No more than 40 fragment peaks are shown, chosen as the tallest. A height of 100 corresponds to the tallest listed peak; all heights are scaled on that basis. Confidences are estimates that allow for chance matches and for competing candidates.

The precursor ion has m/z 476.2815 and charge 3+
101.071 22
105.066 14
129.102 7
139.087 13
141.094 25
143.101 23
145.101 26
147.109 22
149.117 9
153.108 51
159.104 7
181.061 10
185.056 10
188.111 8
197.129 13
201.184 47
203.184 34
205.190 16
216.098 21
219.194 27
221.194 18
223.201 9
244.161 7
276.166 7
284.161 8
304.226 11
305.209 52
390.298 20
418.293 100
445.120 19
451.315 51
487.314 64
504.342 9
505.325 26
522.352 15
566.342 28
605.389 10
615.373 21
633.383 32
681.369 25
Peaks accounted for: [(451.315, "y1"), (566.342, "y2"), (681.369, "y3"), (418.293, "b1"), (505.325, "b2"), (633.383, "b3"), (487.314, "b2-H2O"), (615.373, "b3-H2O"), (390.298, "a1"), (605.389, "a3"), (216.098, "int. SQ"), (101.071, "imm Q"), (305.209, "intact tag")]
Shortlist:
  (+304.21)-ISQLDDK(+304.21) (very strong, 99%)
Modified residues: an iTRAQ 8-plex tag on the N-terminus and an iTRAQ 8-plex tag on K7 | Theoretical neutral mass: 1425.8289 Da | Bond coverage: 6 of 6 | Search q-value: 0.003 | Precursor neutral mass: 1425.823 Da | Residues whose order the peaks leave open: none

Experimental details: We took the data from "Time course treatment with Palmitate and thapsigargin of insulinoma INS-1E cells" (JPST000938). The sample analysed here came from Rattus rattus. Experimental condition: material: INS-1E insulinoma cells; strain: INS-1E. Peptides were produced with trypsin as the protease. Spectra were acquired by HCD fragmentation; the instrument was LTQ Orbitrap Velos.